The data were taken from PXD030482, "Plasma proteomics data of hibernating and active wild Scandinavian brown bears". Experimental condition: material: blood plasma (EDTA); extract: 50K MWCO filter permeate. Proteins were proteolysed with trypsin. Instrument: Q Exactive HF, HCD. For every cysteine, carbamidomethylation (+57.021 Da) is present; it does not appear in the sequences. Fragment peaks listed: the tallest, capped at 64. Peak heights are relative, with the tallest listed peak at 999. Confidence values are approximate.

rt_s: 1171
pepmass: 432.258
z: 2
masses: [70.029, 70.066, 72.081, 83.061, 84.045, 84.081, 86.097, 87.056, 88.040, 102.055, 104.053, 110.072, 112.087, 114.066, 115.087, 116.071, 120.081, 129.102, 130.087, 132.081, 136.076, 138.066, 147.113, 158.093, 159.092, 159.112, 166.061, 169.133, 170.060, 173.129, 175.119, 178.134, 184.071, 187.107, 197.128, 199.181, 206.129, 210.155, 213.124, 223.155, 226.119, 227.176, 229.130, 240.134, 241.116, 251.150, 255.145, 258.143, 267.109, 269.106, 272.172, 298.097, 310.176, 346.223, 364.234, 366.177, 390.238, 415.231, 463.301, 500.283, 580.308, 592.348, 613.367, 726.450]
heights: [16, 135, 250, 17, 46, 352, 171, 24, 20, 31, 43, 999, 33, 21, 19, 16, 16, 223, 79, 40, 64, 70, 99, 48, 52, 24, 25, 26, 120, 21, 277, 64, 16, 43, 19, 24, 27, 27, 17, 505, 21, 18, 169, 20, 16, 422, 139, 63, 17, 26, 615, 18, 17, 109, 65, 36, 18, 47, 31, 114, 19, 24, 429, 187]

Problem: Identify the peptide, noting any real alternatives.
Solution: HLIVEPR (99%)

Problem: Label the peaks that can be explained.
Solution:
mz,ion
110.072,H immonium
272.172,y2
223.155,a2
613.367,y5
251.150,b2
175.119,y1
72.081,V immonium
726.450,y6
86.097,L/I immonium
255.145,y2-NH3
70.066,P immonium
500.283,y4
346.223,b3-H2O
364.234,b3
158.093,y1-NH3
84.045,E-H2O immonium
112.087,R-NH3 immonium
463.301,b4
102.055,E immonium
592.348,b5
199.181,internal LI-CO
227.176,internal LI

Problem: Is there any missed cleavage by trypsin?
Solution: Missed sites: 0.

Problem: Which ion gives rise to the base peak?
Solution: m/z 110.072, ion H immonium, the immonium ion of histidine.

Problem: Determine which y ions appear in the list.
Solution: y1, y2, y4, y5 and y6.